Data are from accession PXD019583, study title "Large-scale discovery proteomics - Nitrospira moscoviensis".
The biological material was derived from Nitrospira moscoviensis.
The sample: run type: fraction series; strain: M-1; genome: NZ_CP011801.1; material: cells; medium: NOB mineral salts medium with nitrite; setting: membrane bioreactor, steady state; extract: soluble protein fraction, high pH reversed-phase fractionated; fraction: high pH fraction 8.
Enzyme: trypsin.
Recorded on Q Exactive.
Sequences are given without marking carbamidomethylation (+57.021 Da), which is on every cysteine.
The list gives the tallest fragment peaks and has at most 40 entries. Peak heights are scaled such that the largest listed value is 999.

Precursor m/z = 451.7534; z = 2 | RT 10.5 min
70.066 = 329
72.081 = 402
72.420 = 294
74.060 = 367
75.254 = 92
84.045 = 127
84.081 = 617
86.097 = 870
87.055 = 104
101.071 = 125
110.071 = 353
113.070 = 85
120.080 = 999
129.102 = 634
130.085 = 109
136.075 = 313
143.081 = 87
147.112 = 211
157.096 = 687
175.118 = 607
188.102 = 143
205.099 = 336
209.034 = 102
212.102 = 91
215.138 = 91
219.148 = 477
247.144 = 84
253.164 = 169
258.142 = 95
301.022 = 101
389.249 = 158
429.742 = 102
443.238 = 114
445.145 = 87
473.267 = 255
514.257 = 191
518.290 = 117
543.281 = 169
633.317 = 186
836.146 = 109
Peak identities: {"175.12": "y1", "389.25": "y3", "518.29": "y4", "633.32": "y5", "514.26": "b4", "253.16": "b2-NH3", "443.24": "parent-NH3++", "74.06": "Imm-T", "84.05": "Imm-E-H2O", "86.10": "Imm-L/I"}
Peptide candidates:
1. IRDEITR (confident, 98%)
Monoisotopic mass: 901.4981 Da; Intensity explained: 27%; Bond coverage: 4 of 6; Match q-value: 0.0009; Source protein: Outer membrane protein assembly factor BamA (NITMOv2_3540, A0A0K2GH52); Organism: Nitrospira moscoviensis; Measured neutral mass: 901.492 Da